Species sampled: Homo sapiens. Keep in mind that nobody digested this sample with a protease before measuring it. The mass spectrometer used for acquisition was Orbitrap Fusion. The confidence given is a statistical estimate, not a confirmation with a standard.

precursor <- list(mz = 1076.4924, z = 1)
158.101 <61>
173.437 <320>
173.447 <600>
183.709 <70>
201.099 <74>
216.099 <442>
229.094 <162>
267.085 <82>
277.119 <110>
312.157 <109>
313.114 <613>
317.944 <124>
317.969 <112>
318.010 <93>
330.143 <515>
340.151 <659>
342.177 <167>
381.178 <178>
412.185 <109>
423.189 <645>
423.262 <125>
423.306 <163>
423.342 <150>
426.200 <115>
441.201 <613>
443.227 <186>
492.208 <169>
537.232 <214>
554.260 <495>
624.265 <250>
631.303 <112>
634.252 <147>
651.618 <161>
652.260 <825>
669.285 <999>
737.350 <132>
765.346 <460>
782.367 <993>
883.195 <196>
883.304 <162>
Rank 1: [Gln->pyro-Glu]-QEVTNNLEF [confident, 99%]
Theoretical neutral mass: 1075.4822 Da | Precursor error: +2.7 ppm | Intensity explained: 61% | Cleavages seen: 4 of 8 | Organism: Homo sapiens | Stretches of unproven order: Q1-V3, E8-F9
Peaks accounted for:
201.10 internal-NN-CO
216.10 internal-TN
229.09 internal-NN
277.12 y(2)-H2O
312.16 a(3)
330.14 internal-TNN
340.15 b(3)
342.18 internal-NNL
423.19 b(4)-H2O
441.20 b(4)
443.23 internal-TNNL
537.23 b(5)-H2O
652.26 b(6)-NH3
669.29 b(6)
737.35 y(6)
765.35 b(7)-NH3
782.37 b(7)